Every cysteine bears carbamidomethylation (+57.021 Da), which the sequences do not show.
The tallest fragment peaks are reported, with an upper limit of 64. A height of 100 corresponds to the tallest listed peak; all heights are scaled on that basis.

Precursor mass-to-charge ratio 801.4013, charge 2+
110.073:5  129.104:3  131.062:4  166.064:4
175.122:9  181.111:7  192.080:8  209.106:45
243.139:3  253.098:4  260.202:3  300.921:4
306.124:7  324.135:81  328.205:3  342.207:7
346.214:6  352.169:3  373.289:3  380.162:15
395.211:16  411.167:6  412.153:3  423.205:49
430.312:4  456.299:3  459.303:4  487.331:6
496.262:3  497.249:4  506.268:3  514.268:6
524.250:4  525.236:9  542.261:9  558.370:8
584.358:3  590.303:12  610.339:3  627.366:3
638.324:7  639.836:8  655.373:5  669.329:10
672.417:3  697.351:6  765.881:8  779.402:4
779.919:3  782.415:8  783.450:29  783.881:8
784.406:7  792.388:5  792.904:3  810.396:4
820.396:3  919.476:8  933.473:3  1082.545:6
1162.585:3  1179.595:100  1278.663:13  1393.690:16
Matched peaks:
175.122,y1
506.268,y4
669.329,y5
782.415,y6
919.476,y7
1082.545,y8
1179.595,y9
590.303,y9^2+
1278.663,y10
639.836,y10^2+
1393.690,y11
697.351,y11^2+
765.881,y12^2+
209.106,b2
324.135,b3
423.205,b4
933.473,b8
306.124,b3-18
181.111,a2
395.211,a4
792.388,precursor-18^2+
253.098,internal HD
352.169,internal HDV
110.073,imm. H
Plausible peptides:
#1 AHDVPYHIYTTER [0.99]
PTMs: none; Chemical formula: C72H104N20O22; Error: +15.4 ppm; Explained intensity: 66%; Bond coverage: 10 of 12; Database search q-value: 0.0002; Protein: Cof-type HAD-IIB family hydrolase (BTBSAS_90003, A0A1D2LPH8); Location: 102-114; Organism: Brochothrix thermosphacta; Precursor neutral mass: 1600.788 Da

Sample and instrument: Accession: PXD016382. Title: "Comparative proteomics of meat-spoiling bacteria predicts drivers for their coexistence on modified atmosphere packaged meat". Experimental condition: material: bacterial cells; medium: meat simulation medium; time: exponential growth phase. Protease used: trypsin. Precursors were fragmented using HCD; instrument: Q Exactive HF-X.